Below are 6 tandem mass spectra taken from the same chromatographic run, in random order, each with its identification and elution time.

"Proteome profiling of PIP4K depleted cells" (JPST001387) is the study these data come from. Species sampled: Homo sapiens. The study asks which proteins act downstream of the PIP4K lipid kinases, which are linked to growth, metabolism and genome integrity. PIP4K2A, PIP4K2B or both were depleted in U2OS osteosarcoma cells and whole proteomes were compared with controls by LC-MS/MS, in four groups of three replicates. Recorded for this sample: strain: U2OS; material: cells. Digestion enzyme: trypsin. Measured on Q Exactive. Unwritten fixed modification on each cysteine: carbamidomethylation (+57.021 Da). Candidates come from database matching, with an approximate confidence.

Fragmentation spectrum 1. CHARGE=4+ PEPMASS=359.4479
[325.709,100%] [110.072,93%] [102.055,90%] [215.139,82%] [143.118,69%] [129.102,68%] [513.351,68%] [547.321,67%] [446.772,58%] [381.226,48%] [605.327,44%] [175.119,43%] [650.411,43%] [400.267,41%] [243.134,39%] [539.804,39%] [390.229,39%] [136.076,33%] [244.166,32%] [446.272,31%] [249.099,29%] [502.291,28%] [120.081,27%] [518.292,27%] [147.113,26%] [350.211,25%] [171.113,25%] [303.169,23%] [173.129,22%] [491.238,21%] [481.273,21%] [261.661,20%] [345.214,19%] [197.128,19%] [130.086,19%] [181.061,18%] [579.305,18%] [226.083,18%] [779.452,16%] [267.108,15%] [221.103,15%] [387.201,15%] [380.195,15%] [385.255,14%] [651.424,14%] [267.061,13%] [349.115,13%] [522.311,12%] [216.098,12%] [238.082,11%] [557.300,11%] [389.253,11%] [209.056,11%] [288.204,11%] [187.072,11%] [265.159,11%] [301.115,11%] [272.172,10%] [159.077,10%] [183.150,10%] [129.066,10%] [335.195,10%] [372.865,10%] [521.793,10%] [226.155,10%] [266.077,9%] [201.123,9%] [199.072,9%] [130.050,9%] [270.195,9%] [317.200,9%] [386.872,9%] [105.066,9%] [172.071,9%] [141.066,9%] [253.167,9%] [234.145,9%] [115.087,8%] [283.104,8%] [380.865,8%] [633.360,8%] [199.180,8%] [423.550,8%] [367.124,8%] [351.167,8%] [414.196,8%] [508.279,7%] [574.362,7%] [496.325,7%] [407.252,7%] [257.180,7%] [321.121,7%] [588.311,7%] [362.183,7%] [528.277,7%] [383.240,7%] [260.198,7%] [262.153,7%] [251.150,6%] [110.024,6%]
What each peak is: 147.113 -> y1 +K, 244.166 -> y2 +P, 400.267 -> y3 +R, 513.351 -> y4 +I, 257.180 -> y4^2, 650.411 -> y5 +H, 325.709 -> y5^2, 779.452 -> y6 +E, 390.229 -> y6^2, 446.772 -> y7^2 +L, 539.804 -> y9^2 +GE, 243.134 -> b2 +LE, 414.196 -> b4 +NG, 129.102 -> y1-H2O, 130.086 -> y1-NH3, 226.155 -> y2-H2O, 383.240 -> y3-NH3, 496.325 -> y4-NH3, 381.226 -> y6-H2O^2, 502.291 -> y8-H2O^2, 588.311 -> y10-NH3^2, 215.139 -> a2, 283.104 -> ENG-H2O internal, 301.115 -> ENG internal, 362.183 -> LEH-H2O internal, 380.195 -> LEH internal, 407.252 -> HIR internal, 102.055 -> imm E, 110.072 -> imm H
Peptide matches:
- LENGELEHIRPK (0.99)
Recorded at 10.7 min

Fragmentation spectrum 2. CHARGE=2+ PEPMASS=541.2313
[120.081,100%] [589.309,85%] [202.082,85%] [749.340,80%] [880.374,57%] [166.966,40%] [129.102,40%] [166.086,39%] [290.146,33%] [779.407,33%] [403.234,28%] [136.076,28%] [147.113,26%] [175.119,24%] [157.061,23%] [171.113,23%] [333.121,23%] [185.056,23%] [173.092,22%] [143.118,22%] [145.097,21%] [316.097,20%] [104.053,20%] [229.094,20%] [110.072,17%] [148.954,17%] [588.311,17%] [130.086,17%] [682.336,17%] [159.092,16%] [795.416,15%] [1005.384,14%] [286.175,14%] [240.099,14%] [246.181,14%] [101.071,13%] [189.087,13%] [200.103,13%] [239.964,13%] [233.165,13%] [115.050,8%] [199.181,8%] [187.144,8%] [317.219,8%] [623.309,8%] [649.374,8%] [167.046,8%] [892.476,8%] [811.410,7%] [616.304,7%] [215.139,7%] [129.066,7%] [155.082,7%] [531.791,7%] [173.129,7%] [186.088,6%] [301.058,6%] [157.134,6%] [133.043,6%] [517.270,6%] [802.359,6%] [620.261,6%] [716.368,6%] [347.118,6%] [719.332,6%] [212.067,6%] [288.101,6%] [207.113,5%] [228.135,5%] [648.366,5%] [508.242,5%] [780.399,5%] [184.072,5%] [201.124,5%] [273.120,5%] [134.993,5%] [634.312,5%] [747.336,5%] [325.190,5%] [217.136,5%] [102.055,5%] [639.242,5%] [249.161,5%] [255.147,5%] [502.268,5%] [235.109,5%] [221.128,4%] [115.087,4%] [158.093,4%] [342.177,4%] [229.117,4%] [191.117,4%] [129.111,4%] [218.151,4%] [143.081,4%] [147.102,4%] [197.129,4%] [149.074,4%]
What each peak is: 290.146 -> y2 +RD, 403.234 -> y3 +L, 589.309 -> y4 +W, 749.340 -> y5 +C, 880.374 -> y6 +M, 202.082 -> b2 +SN, 333.121 -> b3 +M, 273.120 -> y2-NH3, 184.072 -> b2-H2O, 185.056 -> b2-NH3, 316.097 -> b3-NH3, 616.304 -> CWLR internal, 104.053 -> imm M, 133.043 -> imm C(cam), 159.092 -> imm W
Peptide matches:
- SNMCWLRD (0.99)
Recorded at 47.9 min

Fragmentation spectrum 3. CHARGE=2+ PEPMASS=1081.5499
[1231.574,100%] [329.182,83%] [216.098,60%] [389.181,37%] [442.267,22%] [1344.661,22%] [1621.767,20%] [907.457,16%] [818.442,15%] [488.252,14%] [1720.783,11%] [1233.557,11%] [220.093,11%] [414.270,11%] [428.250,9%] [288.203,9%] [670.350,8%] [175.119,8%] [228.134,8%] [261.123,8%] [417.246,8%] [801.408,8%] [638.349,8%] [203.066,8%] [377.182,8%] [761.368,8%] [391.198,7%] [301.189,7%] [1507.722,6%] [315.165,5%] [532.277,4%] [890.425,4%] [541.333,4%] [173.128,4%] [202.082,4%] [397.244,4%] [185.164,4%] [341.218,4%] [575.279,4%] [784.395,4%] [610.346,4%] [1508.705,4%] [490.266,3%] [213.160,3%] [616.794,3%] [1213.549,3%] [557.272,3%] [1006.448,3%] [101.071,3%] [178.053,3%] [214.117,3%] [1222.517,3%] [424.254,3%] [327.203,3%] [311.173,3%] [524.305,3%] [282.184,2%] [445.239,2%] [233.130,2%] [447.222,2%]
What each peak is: 175.119 -> y1 +R, 288.203 -> y2 +L, 417.246 -> y3 +E, 532.277 -> y4 +D, 1231.574 -> y10, 1344.661 -> y11 +L, 1507.722 -> y12 +Y, 1621.767 -> y13 +N, 216.098 -> b2 +TN, 329.182 -> b3 +L, 442.267 -> b4 +I, 541.333 -> b5 +V, 818.442 -> b7 +NY, 311.173 -> b3-H2O, 424.254 -> b4-H2O, 524.305 -> b5-NH3, 638.349 -> b6-NH3, 801.408 -> b7-NH3, 301.189 -> a3, 414.270 -> a4, 185.164 -> IV-CO internal, 213.160 -> IV internal, 214.117 -> VN internal, 228.134 -> NL internal, 327.203 -> IVN internal, 341.218 -> NLI internal, 377.182 -> VNY internal, 391.198 -> NYL internal, 488.252 -> NYLP internal, 490.266 -> IVNY internal, 101.071 -> imm Q
Peptide matches:
- TNLIVNYLPQNMTQDELR (0.99)
Recorded at 129.5 min

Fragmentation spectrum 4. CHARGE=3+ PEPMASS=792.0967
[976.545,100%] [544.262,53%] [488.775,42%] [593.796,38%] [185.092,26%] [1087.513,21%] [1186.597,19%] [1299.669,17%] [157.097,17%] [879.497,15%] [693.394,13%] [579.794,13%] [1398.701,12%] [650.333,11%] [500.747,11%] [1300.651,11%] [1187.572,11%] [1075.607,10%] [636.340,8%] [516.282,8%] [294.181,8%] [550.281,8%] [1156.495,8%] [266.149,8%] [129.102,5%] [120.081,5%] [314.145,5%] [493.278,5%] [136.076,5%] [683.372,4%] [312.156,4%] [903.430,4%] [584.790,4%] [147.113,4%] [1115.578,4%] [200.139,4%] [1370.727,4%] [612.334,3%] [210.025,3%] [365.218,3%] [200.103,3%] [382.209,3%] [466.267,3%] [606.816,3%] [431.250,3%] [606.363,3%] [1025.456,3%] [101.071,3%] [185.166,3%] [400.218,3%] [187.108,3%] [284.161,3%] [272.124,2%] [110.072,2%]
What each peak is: 147.113 -> y1 +K, 294.181 -> y2 +F, 365.218 -> y3 +A, 493.278 -> y4 +Q, 606.363 -> y5 +L, 693.394 -> y6 +S, 879.497 -> y8 +SV, 976.545 -> y9 +P, 488.775 -> y9^2, 1075.607 -> y10 +V, 185.092 -> b2 +SP, 272.124 -> b3 +S, 1087.513 -> b10, 544.262 -> b10^2, 593.796 -> b11^2 +V, 1299.669 -> b12 +L, 650.333 -> b12^2, 129.102 -> y1-H2O, 584.790 -> b11-H2O^2, 157.097 -> a2, 187.108 -> SV internal, 200.103 -> QA internal, 266.149 -> VPS-H2O internal, 284.161 -> VPS internal, 312.156 -> PVD internal, 400.218 -> SLQA internal, 612.334 -> PSVSLQ internal, 101.071 -> imm Q, 120.081 -> imm F
Peptide matches:
- SPSSFNRPVDVLVPSVSLQAFK (0.99)
Recorded at 124.1 min

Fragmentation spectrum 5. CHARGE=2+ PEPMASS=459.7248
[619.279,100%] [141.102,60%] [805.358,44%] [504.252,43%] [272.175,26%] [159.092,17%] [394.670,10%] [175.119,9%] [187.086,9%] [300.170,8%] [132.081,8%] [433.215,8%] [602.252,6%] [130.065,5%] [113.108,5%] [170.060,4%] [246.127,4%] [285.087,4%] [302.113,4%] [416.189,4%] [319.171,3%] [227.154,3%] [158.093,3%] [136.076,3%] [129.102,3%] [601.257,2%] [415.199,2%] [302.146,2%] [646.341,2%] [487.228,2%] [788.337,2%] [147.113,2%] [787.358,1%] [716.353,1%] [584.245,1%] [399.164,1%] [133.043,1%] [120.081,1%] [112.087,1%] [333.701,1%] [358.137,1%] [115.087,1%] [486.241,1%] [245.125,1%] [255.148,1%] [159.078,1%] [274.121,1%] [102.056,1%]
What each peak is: 175.119 -> y1 +R, 319.171 -> y3 +GS, 433.215 -> y4 +N, 504.252 -> y5 +A, 619.279 -> y6 +D, 805.358 -> y7 +W, 300.170 -> b2 +IW, 415.199 -> b3 +D, 158.093 -> y1-NH3, 245.125 -> y2-NH3, 302.146 -> y3-NH3, 416.189 -> y4-NH3, 487.228 -> y5-NH3, 602.252 -> y6-NH3, 788.337 -> y7-NH3, 394.670 -> y7-NH3^2, 272.175 -> a2, 274.121 -> WD-CO internal, 302.113 -> WD internal, 358.137 -> DANG internal, 112.087 -> imm R-NH3, 159.092 -> imm W
Peptide matches:
- IWDANGSR (0.99)
Recorded at 13.1 min

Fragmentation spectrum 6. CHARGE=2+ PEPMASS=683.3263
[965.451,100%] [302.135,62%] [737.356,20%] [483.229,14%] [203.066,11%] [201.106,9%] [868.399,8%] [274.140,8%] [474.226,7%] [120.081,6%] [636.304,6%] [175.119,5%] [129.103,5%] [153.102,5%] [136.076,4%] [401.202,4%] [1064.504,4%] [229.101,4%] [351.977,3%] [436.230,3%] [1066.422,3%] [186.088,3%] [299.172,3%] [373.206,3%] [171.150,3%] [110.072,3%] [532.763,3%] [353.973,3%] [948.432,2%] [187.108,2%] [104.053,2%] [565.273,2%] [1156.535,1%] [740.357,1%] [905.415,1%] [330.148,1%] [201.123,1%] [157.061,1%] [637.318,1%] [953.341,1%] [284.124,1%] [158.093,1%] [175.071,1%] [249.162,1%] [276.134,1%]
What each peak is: 175.119 -> y1 +R, 436.230 -> y3 +NF, 565.273 -> y4 +E, 636.304 -> y5 +A, 737.356 -> y6 +T, 868.399 -> y7 +M, 965.451 -> y8 +P, 483.229 -> y8^2, 532.763 -> y9^2 +V, 203.066 -> b2 +SD, 302.135 -> b3 +V, 401.202 -> b4 +V, 158.093 -> y1-NH3, 948.432 -> y8-NH3, 474.226 -> y8-H2O^2, 284.124 -> b3-H2O, 175.071 -> a2, 274.140 -> a3, 373.206 -> a4, 201.106 -> PM-CO internal, 229.101 -> PM internal, 330.148 -> PMT internal, 104.053 -> imm M, 120.081 -> imm F
Peptide matches:
- SDVVPMTAENFR (0.99)
Recorded at 62.2 min